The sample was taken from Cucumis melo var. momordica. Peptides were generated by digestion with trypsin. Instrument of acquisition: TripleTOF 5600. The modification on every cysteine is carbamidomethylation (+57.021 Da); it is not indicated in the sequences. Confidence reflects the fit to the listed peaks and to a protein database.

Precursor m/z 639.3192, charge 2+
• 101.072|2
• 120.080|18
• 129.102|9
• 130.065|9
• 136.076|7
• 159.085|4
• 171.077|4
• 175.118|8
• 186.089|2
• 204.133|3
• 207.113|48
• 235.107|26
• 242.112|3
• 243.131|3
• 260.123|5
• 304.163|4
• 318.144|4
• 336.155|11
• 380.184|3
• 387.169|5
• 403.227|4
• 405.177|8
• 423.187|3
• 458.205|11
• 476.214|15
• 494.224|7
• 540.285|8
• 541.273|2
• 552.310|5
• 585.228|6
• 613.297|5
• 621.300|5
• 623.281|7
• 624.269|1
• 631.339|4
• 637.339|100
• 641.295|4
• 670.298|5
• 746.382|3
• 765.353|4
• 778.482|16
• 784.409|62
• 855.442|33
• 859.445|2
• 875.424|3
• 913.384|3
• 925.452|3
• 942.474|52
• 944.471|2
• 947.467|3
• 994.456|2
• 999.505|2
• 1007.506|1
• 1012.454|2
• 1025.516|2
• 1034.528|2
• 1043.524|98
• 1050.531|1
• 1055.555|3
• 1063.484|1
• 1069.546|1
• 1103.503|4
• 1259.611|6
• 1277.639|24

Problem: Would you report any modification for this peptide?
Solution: No reportable modification.

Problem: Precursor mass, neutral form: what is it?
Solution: M = (m/z − 1.00728) × 2 = 1276.624 Da.

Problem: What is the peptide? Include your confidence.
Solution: SFTSAFPHVER (very strong)

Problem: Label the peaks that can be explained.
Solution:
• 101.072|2 ?
• 120.080|18 immonium F
• 129.102|9 ?
• 130.065|9 ?
• 136.076|7 ?
• 159.085|4 ?
• 171.077|4 ?
• 175.118|8 y1
• 186.089|2 ?
• 204.133|3 ?
• 207.113|48 a2
• 235.107|26 b2
• 242.112|3 int TSA-18
• 243.131|3 ?
• 260.123|5 int TSA
• 304.163|4 y2
• 318.144|4 b3-18
• 336.155|11 b3
• 380.184|3 ?
• 387.169|5 ?
• 403.227|4 y3
• 405.177|8 b4-18
• 423.187|3 b4
• 458.205|11 ?
• 476.214|15 b5-18
• 494.224|7 b5
• 540.285|8 y4
• 541.273|2 ?
• 552.310|5 ?
• 585.228|6 ?
• 613.297|5 a6
• 621.300|5 ?
• 623.281|7 b6-18
• 624.269|1 ?
• 631.339|4 ?
• 637.339|100 y5
• 641.295|4 b6
• 670.298|5 ?
• 746.382|3 ?
• 765.353|4 ?
• 778.482|16 ?
• 784.409|62 y6
• 855.442|33 y7
• 859.445|2 ?
• 875.424|3 ?
• 913.384|3 ?
• 925.452|3 y8-17
• 942.474|52 y8
• 944.471|2 ?
• 947.467|3 ?
• 994.456|2 ?
• 999.505|2 ?
• 1007.506|1 ?
• 1012.454|2 ?
• 1025.516|2 y9-18
• 1034.528|2 ?
• 1043.524|98 y9
• 1050.531|1 ?
• 1055.555|3 ?
• 1063.484|1 ?
• 1069.546|1 ?
• 1103.503|4 b10
• 1259.611|6 ?
• 1277.639|24 ?

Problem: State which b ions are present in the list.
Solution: b2, b3, b4, b5, b6 and b10.

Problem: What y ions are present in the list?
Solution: y1, y2, y3, y4, y5, y6, y7, y8 and y9.

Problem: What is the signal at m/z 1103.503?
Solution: It is b10 at m/z 1103.503: the first 10 residues (SFTSAFPHVE), charge 1+.